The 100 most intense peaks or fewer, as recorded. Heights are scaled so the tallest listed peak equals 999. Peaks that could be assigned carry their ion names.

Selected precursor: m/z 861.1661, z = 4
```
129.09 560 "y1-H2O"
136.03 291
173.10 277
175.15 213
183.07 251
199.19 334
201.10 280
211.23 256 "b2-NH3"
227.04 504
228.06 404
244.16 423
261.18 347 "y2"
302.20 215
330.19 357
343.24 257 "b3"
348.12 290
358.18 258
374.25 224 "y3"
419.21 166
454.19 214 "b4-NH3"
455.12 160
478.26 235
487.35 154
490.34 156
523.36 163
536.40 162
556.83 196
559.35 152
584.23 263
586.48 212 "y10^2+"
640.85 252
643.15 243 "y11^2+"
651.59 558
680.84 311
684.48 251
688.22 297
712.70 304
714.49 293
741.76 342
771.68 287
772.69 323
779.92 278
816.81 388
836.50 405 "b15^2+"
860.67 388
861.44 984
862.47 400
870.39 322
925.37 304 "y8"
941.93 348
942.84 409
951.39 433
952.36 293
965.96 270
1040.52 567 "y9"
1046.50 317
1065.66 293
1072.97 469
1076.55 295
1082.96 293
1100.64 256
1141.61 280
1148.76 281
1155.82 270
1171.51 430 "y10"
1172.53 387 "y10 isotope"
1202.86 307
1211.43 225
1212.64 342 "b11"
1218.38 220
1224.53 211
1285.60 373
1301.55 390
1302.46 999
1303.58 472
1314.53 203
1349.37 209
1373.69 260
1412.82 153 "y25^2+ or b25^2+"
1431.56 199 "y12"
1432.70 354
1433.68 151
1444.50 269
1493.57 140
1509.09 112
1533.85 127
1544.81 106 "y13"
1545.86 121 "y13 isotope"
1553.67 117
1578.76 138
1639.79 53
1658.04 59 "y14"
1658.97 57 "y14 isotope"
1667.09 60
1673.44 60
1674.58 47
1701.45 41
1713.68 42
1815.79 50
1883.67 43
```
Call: INDQFAGNSHQDSQELLLFLMDGLHEDLNK
P(correct): 99%
PTMs: none; Chemical formula: C149H229N41O51S; Calculated mass: 3440.6307 Da; Precursor error: +1.3 ppm; Explained intensity: 20%; Cleavages seen: 12 of 29; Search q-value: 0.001; Protein's organism: Xenopus laevis

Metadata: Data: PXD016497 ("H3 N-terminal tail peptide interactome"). The sample was sourced from Xenopus laevis. Sample details: material: egg extract; extract: biotinylated H3.3 N-terminal tail peptide pull-down, streptavidin beads. The sample was digested using trypsin. Acquisition: HCD on Orbitrap Fusion. Low-resolution MS/MS; allow 0.5 m/z on fragment masses.